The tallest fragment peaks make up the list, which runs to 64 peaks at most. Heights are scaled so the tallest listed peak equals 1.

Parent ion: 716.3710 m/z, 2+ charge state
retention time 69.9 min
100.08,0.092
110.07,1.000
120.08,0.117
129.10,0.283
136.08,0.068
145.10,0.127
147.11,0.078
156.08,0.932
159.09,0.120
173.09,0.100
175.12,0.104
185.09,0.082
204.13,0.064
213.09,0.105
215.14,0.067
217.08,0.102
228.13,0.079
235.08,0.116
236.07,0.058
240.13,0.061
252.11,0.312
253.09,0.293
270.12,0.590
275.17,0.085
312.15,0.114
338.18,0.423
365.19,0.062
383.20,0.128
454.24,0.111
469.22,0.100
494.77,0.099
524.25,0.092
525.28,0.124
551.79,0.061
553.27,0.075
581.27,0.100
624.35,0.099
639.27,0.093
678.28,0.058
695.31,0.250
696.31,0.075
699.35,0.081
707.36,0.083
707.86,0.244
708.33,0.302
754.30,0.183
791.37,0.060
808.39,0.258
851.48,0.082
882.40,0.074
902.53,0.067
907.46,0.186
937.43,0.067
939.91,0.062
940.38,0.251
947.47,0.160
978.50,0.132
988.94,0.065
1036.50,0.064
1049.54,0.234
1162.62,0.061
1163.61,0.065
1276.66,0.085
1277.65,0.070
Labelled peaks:
- 156.08: y1 +H
- 270.12: y2 +N
- 383.20: y3 +I
- 454.24: y4 +A
- 525.28: y5 +A
- 624.35: y6 +V
- 851.48: y8 +NI
- 494.77: y9^2+ +H
- 551.79: y10^2+ +N
- 217.08: b2 +DT
- 581.27: b5 +LNH
- 695.31: b6 +N
- 808.39: b7 +I
- 907.46: b8 +V
- 978.50: b9 +A
- 1049.54: b10 +A
- 1162.62: b11 +I
- 1276.66: b12 +N
- 252.11: y2-H2O
- 253.09: y2-NH3
- 365.19: y3-H2O
- 312.15: b3-H2O
- 678.28: b6-NH3
- 791.37: b7-NH3
- 553.27: a5
- 707.36: precursor-H2O^2+
- 707.86: precursor-NH3^2+
- 215.14: TL internal
- 228.13: LN internal
- 110.07: immonium H
Peptide call: DTLNHNIVAAINH [0.99]
Modified residues: none | Molecular formula: C61H98N20O20 | Error: +0.6 ppm | Bond coverage: 11 of 12 | Specificity: one end was not made by the enzyme

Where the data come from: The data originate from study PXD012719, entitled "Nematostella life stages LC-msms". The biological source of the sample is Nematostella vectensis. Proteins were cut into peptides with trypsin. The instrument in this experiment was Q Exactive; ions were fragmented by HCD.